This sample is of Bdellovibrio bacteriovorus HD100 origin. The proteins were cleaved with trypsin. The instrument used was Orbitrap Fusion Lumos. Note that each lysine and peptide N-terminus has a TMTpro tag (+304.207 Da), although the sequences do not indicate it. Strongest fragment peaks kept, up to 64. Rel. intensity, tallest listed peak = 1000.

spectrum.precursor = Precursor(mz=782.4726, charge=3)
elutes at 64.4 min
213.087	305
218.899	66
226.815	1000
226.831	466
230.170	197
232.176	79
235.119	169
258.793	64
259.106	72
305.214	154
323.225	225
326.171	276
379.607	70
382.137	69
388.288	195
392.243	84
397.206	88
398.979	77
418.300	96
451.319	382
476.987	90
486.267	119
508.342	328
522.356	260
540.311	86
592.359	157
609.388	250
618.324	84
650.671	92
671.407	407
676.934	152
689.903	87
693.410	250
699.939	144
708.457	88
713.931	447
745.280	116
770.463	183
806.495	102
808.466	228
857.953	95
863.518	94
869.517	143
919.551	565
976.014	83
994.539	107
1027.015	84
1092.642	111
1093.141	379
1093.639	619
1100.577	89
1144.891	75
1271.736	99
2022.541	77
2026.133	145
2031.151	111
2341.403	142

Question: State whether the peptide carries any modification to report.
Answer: No, none to report.

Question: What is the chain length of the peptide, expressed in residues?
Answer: It contains 14 residues.

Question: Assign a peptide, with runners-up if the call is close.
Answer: SSLTIGMKPNVSAK
Certainty: high, 99%

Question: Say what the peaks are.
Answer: tag ion 305.21, b1 392.24, y1 451.32, y2 522.36, b3 592.36, y3 609.39, b4 693.41, y4 708.46, b8^2 713.93, y9^2 770.46, b5 806.50, b6 863.52, y6 919.55

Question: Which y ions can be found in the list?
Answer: y1, y2, y3, y4, y6 and y9.

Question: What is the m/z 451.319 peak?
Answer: That's y1 at m/z 451.319, in other words the last residue (K), charge 1+.